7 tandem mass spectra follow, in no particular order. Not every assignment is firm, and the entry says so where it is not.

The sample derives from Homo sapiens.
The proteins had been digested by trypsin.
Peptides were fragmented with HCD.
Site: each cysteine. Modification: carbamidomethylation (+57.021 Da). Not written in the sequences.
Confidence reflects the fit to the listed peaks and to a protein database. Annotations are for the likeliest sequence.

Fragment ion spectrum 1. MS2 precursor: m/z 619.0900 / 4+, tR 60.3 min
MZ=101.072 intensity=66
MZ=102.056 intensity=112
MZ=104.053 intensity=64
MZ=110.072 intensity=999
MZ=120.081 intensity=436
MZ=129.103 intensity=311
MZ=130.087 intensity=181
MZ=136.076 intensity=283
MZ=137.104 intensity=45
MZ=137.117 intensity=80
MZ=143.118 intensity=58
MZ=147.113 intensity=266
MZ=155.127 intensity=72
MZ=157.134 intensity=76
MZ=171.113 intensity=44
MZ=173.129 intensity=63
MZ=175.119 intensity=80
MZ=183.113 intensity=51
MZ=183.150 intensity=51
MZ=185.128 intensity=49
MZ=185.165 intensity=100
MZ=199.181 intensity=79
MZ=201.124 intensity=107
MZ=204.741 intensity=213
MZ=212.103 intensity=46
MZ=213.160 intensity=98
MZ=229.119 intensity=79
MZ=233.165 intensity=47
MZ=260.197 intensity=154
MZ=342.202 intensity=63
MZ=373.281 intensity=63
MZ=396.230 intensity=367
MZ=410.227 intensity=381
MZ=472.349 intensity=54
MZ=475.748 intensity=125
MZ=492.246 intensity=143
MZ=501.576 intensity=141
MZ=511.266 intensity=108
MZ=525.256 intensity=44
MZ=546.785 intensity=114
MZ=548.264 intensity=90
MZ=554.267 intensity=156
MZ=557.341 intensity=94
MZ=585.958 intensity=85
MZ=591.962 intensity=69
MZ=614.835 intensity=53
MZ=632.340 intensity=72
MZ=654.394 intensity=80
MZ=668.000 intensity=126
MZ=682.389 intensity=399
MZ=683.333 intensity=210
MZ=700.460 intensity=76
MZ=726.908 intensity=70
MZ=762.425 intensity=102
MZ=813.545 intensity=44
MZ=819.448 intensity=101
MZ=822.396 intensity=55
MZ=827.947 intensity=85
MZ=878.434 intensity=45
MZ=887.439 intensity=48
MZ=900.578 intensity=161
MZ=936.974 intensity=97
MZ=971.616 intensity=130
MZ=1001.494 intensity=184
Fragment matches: y1 147.113 | y2 260.197 | y3 373.281 | y4 472.349 | y6 700.460 | y7 813.545 | y8 900.578 | y9 971.616 | y14^2+ 726.908 | y15^2+ 762.425 | y16^2+ 827.947 | b6 682.389 | b7 819.448 | b7^2+ 410.227 | b8^2+ 475.748 | b9^2+ 511.266 | b10^2+ 546.785 | b13^2+ 683.333 | b14^3+ 501.576 | b15^3+ 525.256 | b16^3+ 554.267 | b17^2+ 887.439 | b17^3+ 591.962 | b18^2+ 936.974 | b19^2+ 1001.494 | b19^3+ 668.000 | y1-H2O 129.103 | y1-NH3 130.087 | b17-H2O^2+ 878.434 | a6 654.394 | p-NH3^4+ 614.835 | SI-CO internal 173.129 | SI-H2O internal 183.113 | IV-CO internal 185.165 | SI internal 201.124 | IV internal 213.160 | VE internal 229.119 | IVE internal 342.202 | immonium E 102.056 | immonium M 104.053 | immonium H 110.072
Interpretation: VDRTPLHMAASEGHASIVEVLLK (0.99)
Bond coverage: 15 of 22; From protein: GA-binding protein subunit beta-1 (GABPB1, Q06547); Location: 70-92; Organism: Homo sapiens

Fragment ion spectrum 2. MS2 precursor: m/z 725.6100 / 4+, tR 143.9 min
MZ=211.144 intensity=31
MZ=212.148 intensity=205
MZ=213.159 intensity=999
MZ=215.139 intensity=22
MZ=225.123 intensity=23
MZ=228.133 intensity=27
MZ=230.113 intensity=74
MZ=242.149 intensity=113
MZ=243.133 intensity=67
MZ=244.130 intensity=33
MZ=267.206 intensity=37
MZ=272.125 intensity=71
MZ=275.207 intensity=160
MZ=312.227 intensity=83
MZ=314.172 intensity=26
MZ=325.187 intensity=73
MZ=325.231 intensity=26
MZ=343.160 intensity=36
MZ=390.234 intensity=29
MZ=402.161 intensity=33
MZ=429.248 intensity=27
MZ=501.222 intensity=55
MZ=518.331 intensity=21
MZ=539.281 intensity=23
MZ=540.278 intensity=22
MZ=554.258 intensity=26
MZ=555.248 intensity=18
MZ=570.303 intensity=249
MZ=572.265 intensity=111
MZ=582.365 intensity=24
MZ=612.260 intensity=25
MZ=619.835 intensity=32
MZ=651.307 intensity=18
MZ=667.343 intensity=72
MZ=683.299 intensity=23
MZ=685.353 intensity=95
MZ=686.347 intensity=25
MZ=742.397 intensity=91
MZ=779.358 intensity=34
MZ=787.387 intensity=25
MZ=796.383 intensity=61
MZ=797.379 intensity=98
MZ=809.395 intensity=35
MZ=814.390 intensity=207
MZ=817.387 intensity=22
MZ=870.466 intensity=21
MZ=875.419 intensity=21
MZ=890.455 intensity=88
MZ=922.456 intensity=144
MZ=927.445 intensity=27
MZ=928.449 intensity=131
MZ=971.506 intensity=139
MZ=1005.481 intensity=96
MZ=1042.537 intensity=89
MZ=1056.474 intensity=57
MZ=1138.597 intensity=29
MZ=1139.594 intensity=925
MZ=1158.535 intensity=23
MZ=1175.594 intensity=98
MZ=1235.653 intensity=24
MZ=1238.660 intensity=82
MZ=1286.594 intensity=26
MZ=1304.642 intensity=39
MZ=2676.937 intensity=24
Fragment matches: y2 275.207 | y3 390.234 | y4 518.331 | y7 890.455 | y8 1005.481 | y10 1175.594 | y11 1304.642 | y14^2+ 817.387 | y16^2+ 922.456 | b2 230.113 | b4 402.161 | b5 501.222 | b6 572.265 | b7 685.353 | b8 814.390 | b6-H2O 554.258 | b6-NH3 555.248 | b7-H2O 667.343 | b8-H2O 796.383 | GVA internal 228.133 | DGV internal 272.125 | ALE internal 314.172 | PLN internal 325.187 | IDN internal 343.160 | PLNSQ internal 540.278
Interpretation: TQDGVALEIQ[Deamidated]PLNSQEGIDNEEKDKK (0.85); else TQDGVALEIQPLNSQEGIDNEEKDKK via the M+1 peak (0.15)
The extra dalton could be deamidation or an isotope peak.
Bond coverage: 15 of 25; From protein: Plasma membrane calcium-transporting ATPase 4 (ATP2B4, P23634); Location: 315-340; Organism: Homo sapiens

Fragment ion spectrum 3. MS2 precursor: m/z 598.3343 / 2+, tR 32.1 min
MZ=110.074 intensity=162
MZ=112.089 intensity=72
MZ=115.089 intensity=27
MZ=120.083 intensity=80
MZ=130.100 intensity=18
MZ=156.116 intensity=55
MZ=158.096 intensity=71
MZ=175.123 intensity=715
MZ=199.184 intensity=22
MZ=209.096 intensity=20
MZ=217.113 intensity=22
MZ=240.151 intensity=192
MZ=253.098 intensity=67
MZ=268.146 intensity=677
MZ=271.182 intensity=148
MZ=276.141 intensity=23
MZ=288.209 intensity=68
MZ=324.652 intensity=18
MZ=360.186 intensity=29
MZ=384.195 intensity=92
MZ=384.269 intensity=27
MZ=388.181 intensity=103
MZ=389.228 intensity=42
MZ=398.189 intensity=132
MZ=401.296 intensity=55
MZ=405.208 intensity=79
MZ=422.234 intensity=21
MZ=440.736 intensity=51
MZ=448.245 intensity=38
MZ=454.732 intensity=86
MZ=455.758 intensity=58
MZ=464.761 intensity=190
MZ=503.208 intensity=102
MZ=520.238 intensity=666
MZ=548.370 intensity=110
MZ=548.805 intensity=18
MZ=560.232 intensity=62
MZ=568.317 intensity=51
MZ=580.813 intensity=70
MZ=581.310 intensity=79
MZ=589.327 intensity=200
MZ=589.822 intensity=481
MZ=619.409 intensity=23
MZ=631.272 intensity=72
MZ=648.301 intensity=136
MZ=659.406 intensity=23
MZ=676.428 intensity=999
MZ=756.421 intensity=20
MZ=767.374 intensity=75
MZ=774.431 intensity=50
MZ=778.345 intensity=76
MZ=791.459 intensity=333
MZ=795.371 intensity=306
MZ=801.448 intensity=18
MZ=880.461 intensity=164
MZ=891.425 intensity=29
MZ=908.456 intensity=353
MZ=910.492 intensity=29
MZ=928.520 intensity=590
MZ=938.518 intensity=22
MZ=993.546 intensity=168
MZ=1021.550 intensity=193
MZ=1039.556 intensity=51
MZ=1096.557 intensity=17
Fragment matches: b8 1021.550 | y6-H2O^2+ 389.228 | p-H2O^2+ 589.327 | p-NH3^2+ 589.822 | immonium F 120.083
Interpretation: [Carbamyl]-MILFKMLTR (0.40); else something else (0.60)

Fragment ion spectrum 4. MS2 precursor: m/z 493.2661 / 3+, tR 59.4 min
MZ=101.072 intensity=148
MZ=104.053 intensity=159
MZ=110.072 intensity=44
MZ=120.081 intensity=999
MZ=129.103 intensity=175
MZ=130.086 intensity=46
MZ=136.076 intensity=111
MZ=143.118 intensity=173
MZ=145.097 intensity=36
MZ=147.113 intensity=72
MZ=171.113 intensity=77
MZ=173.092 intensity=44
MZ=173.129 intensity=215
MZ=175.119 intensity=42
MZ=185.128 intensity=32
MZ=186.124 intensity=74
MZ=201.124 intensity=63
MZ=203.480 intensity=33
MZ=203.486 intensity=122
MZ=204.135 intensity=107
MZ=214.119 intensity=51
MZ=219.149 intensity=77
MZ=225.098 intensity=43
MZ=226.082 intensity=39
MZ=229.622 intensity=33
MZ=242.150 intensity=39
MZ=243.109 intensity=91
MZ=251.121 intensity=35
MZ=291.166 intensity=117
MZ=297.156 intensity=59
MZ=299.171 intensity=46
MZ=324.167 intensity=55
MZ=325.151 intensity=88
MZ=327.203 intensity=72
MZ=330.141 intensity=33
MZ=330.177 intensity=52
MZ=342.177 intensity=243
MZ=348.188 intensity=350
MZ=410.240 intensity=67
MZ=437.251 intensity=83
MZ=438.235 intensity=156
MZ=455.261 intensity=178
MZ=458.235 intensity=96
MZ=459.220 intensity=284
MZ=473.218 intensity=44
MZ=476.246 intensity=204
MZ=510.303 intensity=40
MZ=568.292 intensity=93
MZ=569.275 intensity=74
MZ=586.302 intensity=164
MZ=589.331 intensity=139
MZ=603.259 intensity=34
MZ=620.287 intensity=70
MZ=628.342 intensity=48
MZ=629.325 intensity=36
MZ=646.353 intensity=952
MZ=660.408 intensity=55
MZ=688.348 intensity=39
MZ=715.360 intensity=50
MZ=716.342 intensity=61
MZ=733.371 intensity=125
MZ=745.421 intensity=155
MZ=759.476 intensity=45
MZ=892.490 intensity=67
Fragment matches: y1 147.113 | y2 204.135 | y3 291.166 | y4 348.188 | y5 476.246 | y6 589.331 | y7 646.353 | y8 745.421 | y9 892.490 | b2 243.109 | b3 342.177 | b4 455.261 | b5 586.302 | b6 733.371 | y1-H2O 129.103 | y1-NH3 130.086 | y2-H2O 186.124 | y4-H2O 330.177 | y5-H2O 458.235 | y5-NH3 459.220 | y5-H2O^2+ 229.622 | y7-H2O 628.342 | y7-NH3 629.325 | b2-H2O 225.098 | b2-NH3 226.082 | b3-H2O 324.167 | b3-NH3 325.151 | b4-H2O 437.251 | b4-NH3 438.235 | b5-H2O 568.292 | b5-NH3 569.275 | b6-H2O 715.360 | b6-NH3 716.342 | a1 101.072 | GL-CO internal 143.118 | GL internal 171.113 | NV internal 214.119 | LQ internal 242.150 | GLQ internal 299.171 | NVI internal 327.203 | QGSG internal 330.141 | immonium M 104.053 | immonium F 120.081
Interpretation: QNVIMFVGLQGSGK (0.99)
Bond coverage: 12 of 13; From protein: Signal recognition particle subunit SRP54 (SRP54, P61011); Location: 101-114; Organism: Homo sapiens

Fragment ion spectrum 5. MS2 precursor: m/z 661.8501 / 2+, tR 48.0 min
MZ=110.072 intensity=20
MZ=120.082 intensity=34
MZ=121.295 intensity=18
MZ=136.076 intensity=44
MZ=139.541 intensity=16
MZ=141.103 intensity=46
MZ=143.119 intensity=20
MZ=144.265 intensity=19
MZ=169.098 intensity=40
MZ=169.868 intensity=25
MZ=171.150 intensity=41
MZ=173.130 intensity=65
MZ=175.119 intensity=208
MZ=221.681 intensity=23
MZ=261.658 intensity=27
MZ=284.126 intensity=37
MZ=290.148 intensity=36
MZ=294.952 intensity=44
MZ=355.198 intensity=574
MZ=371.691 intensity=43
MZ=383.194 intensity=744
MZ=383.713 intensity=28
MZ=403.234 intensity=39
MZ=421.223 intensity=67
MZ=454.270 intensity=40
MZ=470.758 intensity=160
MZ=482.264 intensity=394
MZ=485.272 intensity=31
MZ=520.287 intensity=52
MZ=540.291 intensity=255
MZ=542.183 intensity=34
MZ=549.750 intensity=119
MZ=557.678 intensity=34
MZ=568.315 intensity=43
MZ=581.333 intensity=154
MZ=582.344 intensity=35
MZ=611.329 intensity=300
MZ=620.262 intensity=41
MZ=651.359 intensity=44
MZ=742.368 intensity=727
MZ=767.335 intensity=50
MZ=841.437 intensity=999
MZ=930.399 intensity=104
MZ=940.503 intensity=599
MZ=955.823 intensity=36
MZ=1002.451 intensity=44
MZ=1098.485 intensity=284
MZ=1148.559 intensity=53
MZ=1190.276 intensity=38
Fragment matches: y1 175.119 | y2 290.148 | y3 403.234 | y4 540.291 | y5 611.329 | y6 742.368 | y6^2+ 371.691 | y7 841.437 | y7^2+ 421.223 | y8 940.503 | y8^2+ 470.758 | y9^2+ 520.287 | b3 284.126 | b4 383.194 | b5 482.264 | b6 581.333 | a4 355.198 | a5 454.270 | immonium H 110.072
Interpretation: [Gln->pyro-Glu]-QTAVVVMAHLDR (0.99)
Bond coverage: 9 of 11; From protein: E3 ubiquitin-protein ligase HERC2 (HERC2, O95714); Location: 391-402; Organism: Homo sapiens

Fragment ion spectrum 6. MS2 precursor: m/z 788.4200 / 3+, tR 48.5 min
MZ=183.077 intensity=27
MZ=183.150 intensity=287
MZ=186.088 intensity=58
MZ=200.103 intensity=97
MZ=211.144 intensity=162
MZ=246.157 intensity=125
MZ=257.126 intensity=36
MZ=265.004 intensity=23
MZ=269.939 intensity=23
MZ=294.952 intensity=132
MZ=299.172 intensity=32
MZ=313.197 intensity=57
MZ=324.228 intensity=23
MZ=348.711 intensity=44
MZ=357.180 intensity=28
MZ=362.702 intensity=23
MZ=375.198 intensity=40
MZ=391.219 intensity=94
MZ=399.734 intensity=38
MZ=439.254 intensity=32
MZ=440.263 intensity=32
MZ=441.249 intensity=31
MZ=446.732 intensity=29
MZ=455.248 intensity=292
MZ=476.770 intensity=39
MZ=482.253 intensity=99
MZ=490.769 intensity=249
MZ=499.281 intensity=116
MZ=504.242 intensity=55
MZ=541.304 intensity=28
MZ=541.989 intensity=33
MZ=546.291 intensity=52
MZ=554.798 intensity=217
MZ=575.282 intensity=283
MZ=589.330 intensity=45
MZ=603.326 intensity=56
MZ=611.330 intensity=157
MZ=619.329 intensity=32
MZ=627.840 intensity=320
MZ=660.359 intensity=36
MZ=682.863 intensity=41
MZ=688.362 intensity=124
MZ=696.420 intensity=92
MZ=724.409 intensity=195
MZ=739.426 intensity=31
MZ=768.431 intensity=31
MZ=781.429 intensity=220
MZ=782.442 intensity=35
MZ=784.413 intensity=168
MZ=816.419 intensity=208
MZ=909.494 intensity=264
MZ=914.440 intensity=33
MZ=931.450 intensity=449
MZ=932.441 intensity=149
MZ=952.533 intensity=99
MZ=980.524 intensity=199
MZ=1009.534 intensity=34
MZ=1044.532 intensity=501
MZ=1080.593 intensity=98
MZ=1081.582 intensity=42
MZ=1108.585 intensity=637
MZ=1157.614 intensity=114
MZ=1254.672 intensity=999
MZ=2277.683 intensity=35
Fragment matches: y2 246.157 | y3 375.198 | y4 504.242 | y5 575.282 | y6 688.362 | y7 816.419 | y8 931.450 | y9 1044.532 | y10 1157.614 | y11 1254.672 | y11^2+ 627.840 | b3 313.197 | b6 611.330 | b7 724.409 | b8 781.429 | b8^2+ 391.219 | b9 909.494 | b9^2+ 455.248 | b10 980.524 | b10^2+ 490.769 | b11 1108.585 | b11^2+ 554.798 | b12^2+ 603.326 | y11-NH3^2+ 619.329 | y12-H2O^2+ 682.863 | b9-NH3^2+ 446.732 | b10-NH3^2+ 482.253 | b11-NH3^2+ 546.291 | a7 696.420 | a10 952.533 | a11 1080.593 | PI-CO internal 183.150 | GQ internal 186.088 | QA internal 200.103 | PI internal 211.144 | GQA internal 257.126 | IGQ internal 299.172 | PII internal 324.228 | IDQ internal 357.180 | PIID internal 439.254
Interpretation: VGRPSNIGQAQPIIDQLAEEAR via the M+1 peak (0.90)
Bond coverage: 16 of 21; From protein: Poly(U)-binding-splicing factor PUF60 (PUF60, Q9UHX1); Location: 202-223; Organism: Homo sapiens

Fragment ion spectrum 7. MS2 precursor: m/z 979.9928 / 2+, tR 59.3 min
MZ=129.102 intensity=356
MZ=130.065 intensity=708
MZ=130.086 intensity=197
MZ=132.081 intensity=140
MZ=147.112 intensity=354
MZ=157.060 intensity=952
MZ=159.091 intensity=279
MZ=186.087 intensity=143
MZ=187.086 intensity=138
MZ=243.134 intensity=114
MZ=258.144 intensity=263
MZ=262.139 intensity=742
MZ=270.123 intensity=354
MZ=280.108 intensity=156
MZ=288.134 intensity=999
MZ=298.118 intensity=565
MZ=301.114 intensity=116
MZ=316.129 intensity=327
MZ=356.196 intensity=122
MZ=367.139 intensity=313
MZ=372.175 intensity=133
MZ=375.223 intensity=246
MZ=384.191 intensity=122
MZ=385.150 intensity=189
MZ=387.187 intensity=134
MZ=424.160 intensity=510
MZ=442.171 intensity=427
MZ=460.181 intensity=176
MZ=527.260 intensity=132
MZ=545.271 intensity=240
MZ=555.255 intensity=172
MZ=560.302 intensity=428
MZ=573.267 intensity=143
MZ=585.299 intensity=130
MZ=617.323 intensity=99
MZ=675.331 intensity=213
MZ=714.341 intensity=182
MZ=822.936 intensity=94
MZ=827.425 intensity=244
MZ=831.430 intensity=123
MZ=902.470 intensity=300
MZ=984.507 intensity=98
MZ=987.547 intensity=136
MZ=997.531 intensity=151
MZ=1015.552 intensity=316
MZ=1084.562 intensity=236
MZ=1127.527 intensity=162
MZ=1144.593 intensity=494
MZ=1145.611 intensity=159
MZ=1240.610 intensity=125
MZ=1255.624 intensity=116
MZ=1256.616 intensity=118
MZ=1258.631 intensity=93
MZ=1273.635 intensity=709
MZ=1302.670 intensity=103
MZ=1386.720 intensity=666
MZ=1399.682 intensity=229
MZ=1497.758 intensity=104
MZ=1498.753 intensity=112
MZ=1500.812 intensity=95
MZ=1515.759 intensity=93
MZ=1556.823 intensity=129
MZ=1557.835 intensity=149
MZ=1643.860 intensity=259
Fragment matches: y1 147.112 | y2 262.139 | y3 375.223 | y5 560.302 | y6 675.331 | y7 831.430 | y8 902.470 | y9 1015.552 | y10 1144.593 | y11 1273.635 | y12 1386.720 | y14 1556.823 | y15 1643.860 | b2 316.129 | b4 460.181 | b5 573.267 | b12 1399.682 | y1-H2O 129.102 | y1-NH3 130.086 | y11-H2O 1255.624 | y11-NH3 1256.616 | b2-H2O 298.118 | b3-H2O 385.150 | b4-H2O 442.171 | b5-H2O 555.255 | a2 288.134 | a5 545.271 | GQ internal 186.087 | LE internal 243.134 | SGL internal 258.144 | N[Deamidated]GQ internal 301.114 | LEE internal 372.175 | immonium W 159.091 | y14 isotope 1557.835
Interpretation: EWSGLLEELARN[Deamidated]GQIDK (0.99)
Bond coverage: 14 of 16; From protein: ATP-dependent 6-phosphofructokinase, platelet type (PFKP, Q01813); Location: 140-156; Organism: Homo sapiens